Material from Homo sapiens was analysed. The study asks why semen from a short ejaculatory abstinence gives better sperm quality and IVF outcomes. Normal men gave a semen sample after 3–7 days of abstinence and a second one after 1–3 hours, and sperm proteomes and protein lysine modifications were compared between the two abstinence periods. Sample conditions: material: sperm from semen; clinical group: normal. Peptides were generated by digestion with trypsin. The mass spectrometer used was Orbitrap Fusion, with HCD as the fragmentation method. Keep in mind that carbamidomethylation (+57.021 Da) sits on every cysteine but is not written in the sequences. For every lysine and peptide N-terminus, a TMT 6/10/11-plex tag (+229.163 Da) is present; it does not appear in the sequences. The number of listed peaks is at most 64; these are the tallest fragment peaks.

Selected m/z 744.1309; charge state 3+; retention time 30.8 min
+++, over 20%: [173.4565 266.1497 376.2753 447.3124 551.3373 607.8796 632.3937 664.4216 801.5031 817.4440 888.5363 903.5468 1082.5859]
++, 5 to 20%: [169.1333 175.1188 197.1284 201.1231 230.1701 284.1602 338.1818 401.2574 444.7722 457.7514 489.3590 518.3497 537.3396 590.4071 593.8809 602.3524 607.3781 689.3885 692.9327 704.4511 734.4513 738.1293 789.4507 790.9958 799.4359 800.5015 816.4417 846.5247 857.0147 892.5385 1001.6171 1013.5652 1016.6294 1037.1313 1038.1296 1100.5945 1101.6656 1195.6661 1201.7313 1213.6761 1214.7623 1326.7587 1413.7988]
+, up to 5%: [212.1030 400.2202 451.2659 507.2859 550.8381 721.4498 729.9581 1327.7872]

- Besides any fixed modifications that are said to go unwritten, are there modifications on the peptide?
  Modifications to report: none.

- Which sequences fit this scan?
  KQSLGELIGTLNAAK - near certain, 99%

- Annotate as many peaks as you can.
  376.2753,y1
447.3124,y2
518.3497,y3
632.3937,y4
846.5247,y6
903.5468,y7
1016.6294,y8
1101.6656,b6
551.3373,b6++
1214.7623,b7
607.8796,b7++
664.4216,b8++
692.9327,b9++
857.0147,b12++
892.5385,b13++
734.4513,b10-H2O++
790.9958,b11-H2O++
738.1293,p-H2O+++
400.2202,internal TLNA
230.1701,tag ion